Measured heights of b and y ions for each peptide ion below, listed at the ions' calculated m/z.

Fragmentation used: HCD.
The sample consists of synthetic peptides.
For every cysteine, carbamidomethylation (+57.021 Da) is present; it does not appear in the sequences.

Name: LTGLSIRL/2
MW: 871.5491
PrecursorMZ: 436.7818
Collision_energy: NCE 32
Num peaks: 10
132.102 2 y1+
215.139 14 b2+
272.160 2 b3+
288.203 3 y2+
401.287 5 y3+
488.319 31 y4+
601.403 11 y5+
658.425 100 y6+
741.462 3 b7+
759.472 54 y7+

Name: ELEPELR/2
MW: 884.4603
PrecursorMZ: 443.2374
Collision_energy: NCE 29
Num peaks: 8
175.119 9 y1+
243.134 10 b2+
257.653 46 y4++
288.203 16 y2+
417.246 10 y3+
514.298 100 y4+
643.341 25 y5+
756.425 2 y6+

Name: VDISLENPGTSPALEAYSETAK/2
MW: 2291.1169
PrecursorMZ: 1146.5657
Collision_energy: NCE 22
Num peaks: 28
319.198 7 y3+
415.219 7 b4+
528.303 11 b5+
535.272 15 y5+
657.345 30 b6+
698.336 11 y6+
761.375 7 y15++
769.373 15 y7+
771.388 63 b7+
818.397 7 y16++
868.441 7 b8+
882.918 4 y17++
898.415 11 y8+
925.463 7 b9+
939.460 7 y18++
982.976 11 y19++
1011.499 4 y9+
1026.510 15 b10+
1039.518 4 y20++
1113.542 19 b11+
1179.589 59 y11+
1266.621 33 y12+
1367.669 7 y13+
1424.690 7 y14+
1521.743 100 y15+
1523.759 26 b15+
1635.786 26 y16+
1764.829 11 y17+

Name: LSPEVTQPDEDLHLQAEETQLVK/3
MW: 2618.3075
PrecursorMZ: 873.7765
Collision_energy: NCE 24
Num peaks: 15
147.113 7 y1+
201.123 29 b2+
298.176 7 b3+
427.219 29 b4+
526.287 29 b5+
627.335 14 b6+
704.893 21 y12++
755.393 21 b7+
917.494 7 y8+
932.968 100 y16++
996.997 7 y17++
1045.552 14 y9+
1047.521 36 y18++
1097.055 14 y19++
1158.636 7 y10+

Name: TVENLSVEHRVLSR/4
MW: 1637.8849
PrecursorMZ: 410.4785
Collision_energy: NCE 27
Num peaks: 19
175.119 7 y1+
201.123 24 b2+
299.507 1 y7+++
315.706 1 y5++
330.166 2 b3+
332.530 2 y8+++
361.540 6 y9+++
375.235 2 y3+
384.235 29 y6++
399.235 4 y10+++
444.209 6 b4+
448.757 37 y7++
480.264 7 y12+++
498.291 62 y8++
541.807 100 y9++
557.293 6 b5+
598.349 36 y10++
655.370 23 y11++
719.892 7 y12++

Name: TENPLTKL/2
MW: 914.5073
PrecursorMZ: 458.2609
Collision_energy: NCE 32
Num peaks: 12
132.102 58 y1+
231.098 100 b2+
260.197 31 y2+
286.194 20 y5++
345.140 16 b3+
361.245 43 y3+
407.737 2 y7++
474.329 15 y4+
571.381 81 y5+
685.424 55 y6+
784.420 5 b7+
814.467 7 y7+

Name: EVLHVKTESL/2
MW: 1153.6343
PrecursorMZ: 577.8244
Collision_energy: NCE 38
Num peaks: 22
110.071 100 H immonium
132.102 58 y1+
219.134 91 y2+
229.118 81 b2+
342.202 2 b3+
348.177 2 y3+
404.240 5 b7++
407.227 88 y7++
449.224 9 y4+
463.769 19 y8++
468.761 2 b8++
479.261 70 b4+
512.277 7 b9++
513.303 5 y9++
577.319 91 y5+
578.330 56 b5+
676.388 47 y6+
706.425 5 b6+
807.472 5 b7+
813.446 40 y7+
926.531 9 y8+
936.515 5 b8+

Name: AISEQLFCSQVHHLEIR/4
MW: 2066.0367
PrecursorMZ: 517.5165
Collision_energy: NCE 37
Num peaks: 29
175.119 40 y1+
185.128 50 b2+
272.160 8 b3+
288.203 100 y2+
334.198 17 y5++
401.203 5 b4+
402.727 38 y6++
417.246 30 y3+
426.884 4 y10+++
475.907 5 y11+++
516.291 6 y8++
529.262 14 b5+
530.330 48 y4+
550.940 7 b14+++
559.807 49 y9++
639.822 66 y10++
642.346 6 b6+
667.389 84 y5+
713.356 52 y11++
769.898 17 y12++
789.414 1 b7+
804.448 77 y6+
825.906 11 b14++
833.928 2 y13++
903.516 24 y7+
1031.574 7 y8+
1118.607 16 y9+
1278.637 7 y10+
1425.706 2 y11+

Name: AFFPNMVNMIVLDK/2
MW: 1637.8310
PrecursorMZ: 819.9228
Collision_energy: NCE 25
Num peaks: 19
147.113 2 y1+
219.113 21 b2+
262.140 3 y2+
366.181 9 b3+
375.224 6 y3+
474.292 5 y4+
587.376 2 y5+
637.336 100 y11++
708.317 2 b6+
710.870 65 y12++
718.417 2 y6+
807.386 2 b7+
832.460 9 y7+
931.528 10 y8+
1062.569 5 y9+
1176.612 5 y10+
1264.622 1 b11+
1273.664 42 y11+
1420.733 3 y12+

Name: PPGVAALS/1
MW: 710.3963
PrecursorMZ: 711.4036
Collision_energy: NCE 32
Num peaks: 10
195.113 7 b2+
219.134 4 y2+
252.134 24 b3+
351.203 94 b4+
361.208 3 y4+
422.240 69 b5+
493.277 100 b6+
517.298 3 y6+
606.361 76 b7+
614.351 60 y7+

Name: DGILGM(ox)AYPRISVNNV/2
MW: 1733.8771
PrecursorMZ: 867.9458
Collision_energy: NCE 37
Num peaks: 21
118.086 3 y1+
173.056 13 b2+
232.129 15 y2+
286.140 100 b3+
346.172 7 y3+
399.224 5 b4+
445.241 1 y4+
456.245 6 b5+
603.281 4 b6+
645.357 1 y6+
674.318 3 b7+
801.458 6 y7+
898.510 99 y8+
1061.574 37 y9+
1090.535 2 b10+
1132.611 41 y10+
1279.646 5 y11+
1290.651 2 b12+
1336.668 16 y12+
1389.719 1 b13+
1449.752 3 y13+

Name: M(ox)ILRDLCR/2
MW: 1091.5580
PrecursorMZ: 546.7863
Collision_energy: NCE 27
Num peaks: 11
175.119 56 y1+
261.127 10 b2+
335.150 4 y2+
374.211 6 b3+
416.727 3 y6++
448.234 100 y3+
459.730 4 b7++
563.261 16 y4+
645.339 83 b5+
758.423 11 b6+
918.454 21 b7+

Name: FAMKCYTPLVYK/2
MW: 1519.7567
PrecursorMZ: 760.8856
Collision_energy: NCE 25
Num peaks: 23
147.113 14 y1+
219.113 25 b2+
310.176 75 y2+
350.153 13 b3+
409.245 19 y3+
478.248 10 b4+
556.767 5 b9++
586.313 43 y9++
606.301 11 b10++
619.381 38 y5+
638.279 20 b5+
651.833 76 y10++
687.351 17 y11++
720.429 18 y6+
801.342 5 b6+
883.492 34 y7+
902.390 21 b7+
1043.523 100 y8+
1112.527 20 b9+
1171.618 18 y9+
1211.595 41 b10+
1302.658 10 y10+
1374.658 10 b11+